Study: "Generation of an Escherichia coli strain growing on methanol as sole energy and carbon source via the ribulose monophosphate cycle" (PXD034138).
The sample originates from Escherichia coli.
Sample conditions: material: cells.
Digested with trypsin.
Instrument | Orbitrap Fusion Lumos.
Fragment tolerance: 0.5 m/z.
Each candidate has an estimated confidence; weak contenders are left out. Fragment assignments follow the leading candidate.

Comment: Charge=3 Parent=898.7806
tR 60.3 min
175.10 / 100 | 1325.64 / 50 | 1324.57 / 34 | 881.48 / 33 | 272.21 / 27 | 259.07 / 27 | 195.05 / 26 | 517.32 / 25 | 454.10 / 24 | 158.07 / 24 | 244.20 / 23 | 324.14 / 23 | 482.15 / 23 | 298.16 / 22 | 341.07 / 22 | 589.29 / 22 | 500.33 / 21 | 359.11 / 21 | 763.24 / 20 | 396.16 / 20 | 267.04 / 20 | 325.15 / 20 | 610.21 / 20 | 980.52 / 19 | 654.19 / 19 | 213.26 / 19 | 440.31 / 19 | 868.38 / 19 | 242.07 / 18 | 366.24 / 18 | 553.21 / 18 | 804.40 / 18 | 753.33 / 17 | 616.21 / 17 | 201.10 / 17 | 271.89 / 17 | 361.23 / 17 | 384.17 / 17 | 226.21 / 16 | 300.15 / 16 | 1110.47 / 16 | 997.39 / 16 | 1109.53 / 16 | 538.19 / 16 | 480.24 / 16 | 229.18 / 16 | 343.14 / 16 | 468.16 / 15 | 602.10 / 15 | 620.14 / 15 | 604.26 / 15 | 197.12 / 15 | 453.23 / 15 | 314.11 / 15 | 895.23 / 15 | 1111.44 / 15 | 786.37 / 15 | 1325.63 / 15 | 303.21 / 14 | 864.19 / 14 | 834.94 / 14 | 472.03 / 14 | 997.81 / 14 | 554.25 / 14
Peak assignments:
y_1-NH3	158.07
y_1	175.10
b_2	242.07
y_2-NH3	314.11
a_3	343.14
b_4 or y_4-NH3	500.33
y_4	517.32
y_11	1325.64
Proposed peptide: KLEEHGM(+15.99)TQLGENHDITLDVSRR (90%)
Modifications: oxidation on M7; Formula: C111H184N36O40S; Calculated monoisotopic mass: 2693.3191 Da; Mass error: +0.3 ppm; Matched intensity: 21%; Bond coverage: 4 of 22; Protein's organism: Escherichia coli